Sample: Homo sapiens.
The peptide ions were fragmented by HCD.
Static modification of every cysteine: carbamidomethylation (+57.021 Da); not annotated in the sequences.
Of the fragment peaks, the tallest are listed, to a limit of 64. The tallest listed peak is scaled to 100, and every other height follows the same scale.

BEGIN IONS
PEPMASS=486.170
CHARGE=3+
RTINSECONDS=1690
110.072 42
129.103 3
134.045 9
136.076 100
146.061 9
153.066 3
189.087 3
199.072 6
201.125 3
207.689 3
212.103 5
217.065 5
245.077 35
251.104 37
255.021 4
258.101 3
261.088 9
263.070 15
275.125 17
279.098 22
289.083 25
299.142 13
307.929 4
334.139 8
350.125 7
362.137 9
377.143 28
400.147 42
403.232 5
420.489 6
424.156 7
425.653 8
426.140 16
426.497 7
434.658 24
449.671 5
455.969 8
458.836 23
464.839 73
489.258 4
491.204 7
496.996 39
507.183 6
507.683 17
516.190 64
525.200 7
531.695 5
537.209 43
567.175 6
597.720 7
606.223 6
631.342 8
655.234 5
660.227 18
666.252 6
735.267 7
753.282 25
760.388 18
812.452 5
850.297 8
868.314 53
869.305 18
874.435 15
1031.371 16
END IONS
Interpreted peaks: H immonium (110.07); y1 (134.05); Y immonium (136.08); b2-CH4SO (199.07); y2-H2O (245.08); int. DY-CO (251.10); b2 (263.07); int. HH (275.13); int. DY (279.10); b3-CH4SO (362.14); y6++ (377.14); y3 (400.15); y7-H2O++ (425.65); b3 (426.14); y7++ (434.66); p-CH4SO+++ (464.84); int. SEHH (491.20); y8-H2O++ (507.18); y8++ (516.19); b4-CH4SO (525.20); y4 (537.21); b9++ (597.72); y10++ (655.23); y5 (666.25); y6-H2O (735.27); y6 (753.28); y7-H2O (850.30); y7 (868.31); y8 (1031.37)
Call: M(ox)DYYDSEHHED, 0.99
Formula: C60H77N15O26S
Calculated monoisotopic mass: 1455.4885 Da
Intensity explained: 69%
Protein match: Bifunctional 3'-phosphoadenosine 5'-phosphosulfate synthase 1 (PAPSS1, O43252)
Protein positions: 572-582
Organism: Homo sapiens
Precursor neutral mass: 1455.488 Da
Order taken from the database: none